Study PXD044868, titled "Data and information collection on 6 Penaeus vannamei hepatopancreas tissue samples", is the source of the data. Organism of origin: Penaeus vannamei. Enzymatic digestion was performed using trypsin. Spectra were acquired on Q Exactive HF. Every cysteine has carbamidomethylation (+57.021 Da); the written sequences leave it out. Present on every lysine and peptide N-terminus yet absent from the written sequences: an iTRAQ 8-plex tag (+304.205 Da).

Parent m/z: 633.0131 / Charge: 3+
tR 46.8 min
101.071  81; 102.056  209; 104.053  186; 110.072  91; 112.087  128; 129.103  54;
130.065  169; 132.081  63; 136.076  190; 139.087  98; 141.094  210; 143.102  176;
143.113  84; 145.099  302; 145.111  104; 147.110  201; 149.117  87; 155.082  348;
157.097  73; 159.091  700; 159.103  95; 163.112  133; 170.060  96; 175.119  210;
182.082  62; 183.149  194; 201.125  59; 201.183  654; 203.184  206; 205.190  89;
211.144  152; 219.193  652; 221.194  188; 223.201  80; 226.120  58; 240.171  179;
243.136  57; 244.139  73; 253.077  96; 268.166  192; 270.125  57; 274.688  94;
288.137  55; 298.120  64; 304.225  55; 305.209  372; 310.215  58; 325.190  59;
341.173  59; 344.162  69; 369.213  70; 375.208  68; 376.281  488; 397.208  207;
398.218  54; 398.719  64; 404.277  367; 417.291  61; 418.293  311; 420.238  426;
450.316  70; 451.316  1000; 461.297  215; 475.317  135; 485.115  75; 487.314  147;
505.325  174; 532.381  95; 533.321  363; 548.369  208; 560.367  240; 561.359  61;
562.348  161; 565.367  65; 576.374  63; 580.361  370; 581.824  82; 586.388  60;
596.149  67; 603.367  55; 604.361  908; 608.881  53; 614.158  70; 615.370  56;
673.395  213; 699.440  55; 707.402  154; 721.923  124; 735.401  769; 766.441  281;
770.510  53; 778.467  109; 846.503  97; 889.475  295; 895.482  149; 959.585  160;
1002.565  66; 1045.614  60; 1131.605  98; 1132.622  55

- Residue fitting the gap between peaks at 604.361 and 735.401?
  Measured gap 131.040 versus residue mass 131.040: a match to methionine (M).

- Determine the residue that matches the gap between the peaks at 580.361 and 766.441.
  The spacing comes out at 186.080. That corresponds to tryptophan (W), residue mass 186.079.

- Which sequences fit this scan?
  1. DIAMPGIEWEK: very strong, 99%

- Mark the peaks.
  y1	451.316
y2	580.361
y3	766.441
y4	895.482
y7^2	581.824
b1	420.238
b2	533.321
b3	604.361
b4	735.401
b6	889.475
b7	1002.565
b8	1131.605
y2-H2O	562.348
y3-NH3^2	375.208
a2	505.325
a4	707.402
internal-PGI	268.166
internal-PGIE	397.208
imm(E)	102.056
imm(M)	104.053
imm(W)	159.091

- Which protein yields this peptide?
  39S ribosomal protein L13, mitochondrial (C7M84_002338, A0A423TR71), residues 68 to 78.